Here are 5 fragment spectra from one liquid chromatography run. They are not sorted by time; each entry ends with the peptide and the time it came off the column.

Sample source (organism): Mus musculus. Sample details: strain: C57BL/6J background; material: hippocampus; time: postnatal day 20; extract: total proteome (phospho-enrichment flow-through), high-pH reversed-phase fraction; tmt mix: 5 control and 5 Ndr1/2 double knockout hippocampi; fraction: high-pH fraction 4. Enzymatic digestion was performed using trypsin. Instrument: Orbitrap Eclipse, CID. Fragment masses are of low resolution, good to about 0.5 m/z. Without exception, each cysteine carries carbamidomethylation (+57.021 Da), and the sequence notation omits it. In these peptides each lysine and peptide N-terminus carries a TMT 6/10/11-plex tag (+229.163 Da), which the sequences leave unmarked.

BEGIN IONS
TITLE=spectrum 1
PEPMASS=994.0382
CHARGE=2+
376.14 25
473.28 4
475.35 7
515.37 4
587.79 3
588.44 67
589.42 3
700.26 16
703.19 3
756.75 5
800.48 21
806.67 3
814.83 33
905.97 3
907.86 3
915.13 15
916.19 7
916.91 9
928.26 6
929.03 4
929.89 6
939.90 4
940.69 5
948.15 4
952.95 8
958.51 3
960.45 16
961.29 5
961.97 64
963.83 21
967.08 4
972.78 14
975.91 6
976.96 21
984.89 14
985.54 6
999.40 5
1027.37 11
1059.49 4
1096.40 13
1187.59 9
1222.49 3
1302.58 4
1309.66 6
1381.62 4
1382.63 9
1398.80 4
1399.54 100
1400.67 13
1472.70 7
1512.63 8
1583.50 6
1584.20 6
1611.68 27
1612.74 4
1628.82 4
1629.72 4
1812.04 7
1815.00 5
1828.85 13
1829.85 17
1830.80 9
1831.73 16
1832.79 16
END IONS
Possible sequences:
1) ERYSYVCPDLVK (near certain)
Interpreted peaks:
ion	m/z
y1	376.14
y2	475.35
y3	588.44
y4	703.19
y5	800.48
y6	960.45
y7	1059.49
y8	1222.49
y9	1309.66
y10	1472.70
y11	1628.82
y11++	814.83
b2	515.37
b5	928.26
b6	1027.37
b7	1187.59
b9	1399.54
b9++	700.26
b10	1512.63
b11	1611.68
b9-H2O	1381.62
b9-NH3	1382.63
a6	999.40
prec-H2O++	984.89
y3 M+1	589.42
y6 M+1	961.29
b9 M+1	1400.67
b11 M+1	1612.74
y11 M+1	1629.72
RT: 74.4 min

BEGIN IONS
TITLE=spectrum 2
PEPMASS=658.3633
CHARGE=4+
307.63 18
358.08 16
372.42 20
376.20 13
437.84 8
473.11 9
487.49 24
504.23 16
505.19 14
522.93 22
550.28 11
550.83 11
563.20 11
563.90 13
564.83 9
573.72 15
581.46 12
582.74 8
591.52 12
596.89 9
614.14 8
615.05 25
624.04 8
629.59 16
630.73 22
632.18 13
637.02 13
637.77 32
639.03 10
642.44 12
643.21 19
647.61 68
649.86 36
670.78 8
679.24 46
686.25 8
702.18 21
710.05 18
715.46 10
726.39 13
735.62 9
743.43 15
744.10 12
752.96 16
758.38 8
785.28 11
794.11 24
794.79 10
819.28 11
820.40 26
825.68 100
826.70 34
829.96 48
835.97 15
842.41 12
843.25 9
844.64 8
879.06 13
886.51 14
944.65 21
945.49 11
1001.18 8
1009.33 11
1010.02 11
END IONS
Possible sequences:
1) IRDEMVATEQERTPLQQK (near certain)
Interpreted peaks:
ion	m/z
y1	376.20
y2	504.23
y5	842.41
y9++	679.24
y11++	794.11
y13++	879.06
y14++	944.65
y15++	1009.33
b4++	372.42
b5++	437.84
b7++	522.93
b9++	637.77
b10++	702.18
b12++	844.64
b4-NH3	726.39
b4 or y10++	743.43
RT: 64.3 min

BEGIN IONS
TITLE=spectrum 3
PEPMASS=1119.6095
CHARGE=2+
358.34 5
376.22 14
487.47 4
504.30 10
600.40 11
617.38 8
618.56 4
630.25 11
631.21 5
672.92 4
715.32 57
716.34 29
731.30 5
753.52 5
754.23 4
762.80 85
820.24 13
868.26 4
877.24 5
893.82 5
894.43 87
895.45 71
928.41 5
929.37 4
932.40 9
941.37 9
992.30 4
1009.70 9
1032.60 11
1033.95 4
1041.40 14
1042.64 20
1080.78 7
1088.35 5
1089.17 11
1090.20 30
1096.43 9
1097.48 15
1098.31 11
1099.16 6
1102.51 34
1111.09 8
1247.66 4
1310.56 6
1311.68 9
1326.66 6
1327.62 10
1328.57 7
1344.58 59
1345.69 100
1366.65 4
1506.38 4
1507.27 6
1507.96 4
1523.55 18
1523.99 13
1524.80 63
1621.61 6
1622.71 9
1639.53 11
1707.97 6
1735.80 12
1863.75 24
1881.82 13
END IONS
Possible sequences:
1) QLEDGRTLSDYNIQK (near certain)
Interpreted peaks:
ion	m/z
y1	376.22
y2	504.30
y3	617.38
y4	731.30
y5	894.43
y6	1009.70
y7	1096.43
y9	1310.56
y11	1523.55
y11++	762.80
y12++	820.24
y14++	941.37
b3	600.40
b4	715.32
b6	928.41
b10	1344.58
b10++	672.92
b12	1621.61
y11-H2O++	753.52
b10-H2O	1326.66
b10-NH3	1327.62
y3 M+1	618.56
b4 M+1	716.34
b10-NH3 M+1	1328.57
RT: 74.3 min

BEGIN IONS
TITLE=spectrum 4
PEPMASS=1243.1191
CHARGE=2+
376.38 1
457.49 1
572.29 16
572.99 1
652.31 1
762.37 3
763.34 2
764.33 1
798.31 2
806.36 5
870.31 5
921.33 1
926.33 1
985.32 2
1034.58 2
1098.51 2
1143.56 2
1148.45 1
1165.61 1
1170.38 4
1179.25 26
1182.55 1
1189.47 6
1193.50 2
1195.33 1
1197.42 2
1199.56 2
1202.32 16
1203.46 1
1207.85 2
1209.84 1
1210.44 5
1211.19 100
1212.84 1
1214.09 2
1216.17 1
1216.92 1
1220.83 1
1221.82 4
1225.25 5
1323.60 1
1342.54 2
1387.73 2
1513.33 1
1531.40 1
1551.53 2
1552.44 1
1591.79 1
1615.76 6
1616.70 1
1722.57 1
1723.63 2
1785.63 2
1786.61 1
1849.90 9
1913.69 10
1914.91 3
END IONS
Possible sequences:
1) NLDPEQM[+15.9949]SQVLDAM[+15.9949]FEK (near certain)
Interpreted peaks:
ion	m/z
y5	870.31
y14	1913.69
b3	572.29
b10	1387.73
b12	1615.76
b12 M+1	1616.70
RT: 107.4 min

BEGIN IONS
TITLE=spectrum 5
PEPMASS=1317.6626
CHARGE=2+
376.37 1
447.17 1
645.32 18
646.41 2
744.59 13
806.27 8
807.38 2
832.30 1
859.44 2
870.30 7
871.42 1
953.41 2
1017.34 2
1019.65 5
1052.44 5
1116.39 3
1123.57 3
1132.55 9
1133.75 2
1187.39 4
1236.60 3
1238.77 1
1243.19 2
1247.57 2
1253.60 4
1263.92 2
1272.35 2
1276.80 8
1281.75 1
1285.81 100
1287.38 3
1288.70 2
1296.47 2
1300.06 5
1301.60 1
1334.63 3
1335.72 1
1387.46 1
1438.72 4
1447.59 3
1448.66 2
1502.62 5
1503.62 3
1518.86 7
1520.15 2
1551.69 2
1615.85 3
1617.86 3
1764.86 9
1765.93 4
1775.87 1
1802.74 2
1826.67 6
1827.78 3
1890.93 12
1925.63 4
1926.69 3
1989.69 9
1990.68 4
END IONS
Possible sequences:
1) M[+15.9949]SSFGDFVALSDICDVPTAK (near certain)
Interpreted peaks:
ion	m/z
y4	645.32
y5	744.59
y6	859.44
y7	1019.65
y8	1132.55
y9	1247.57
y10	1334.63
y11	1447.59
y12	1518.86
y13	1617.86
y14	1764.86
b6	870.30
b7	1017.34
b8	1116.39
b9	1187.39
b12	1502.62
b13	1615.85
b15	1890.93
b16	1989.69
y4 M+1	646.41
b6 M+1	871.42
y10 M+1	1335.72
y11 M+1	1448.66
b12 M+1	1503.62
y14 M+1	1765.93
b16 M+1	1990.68
RT: 140.8 min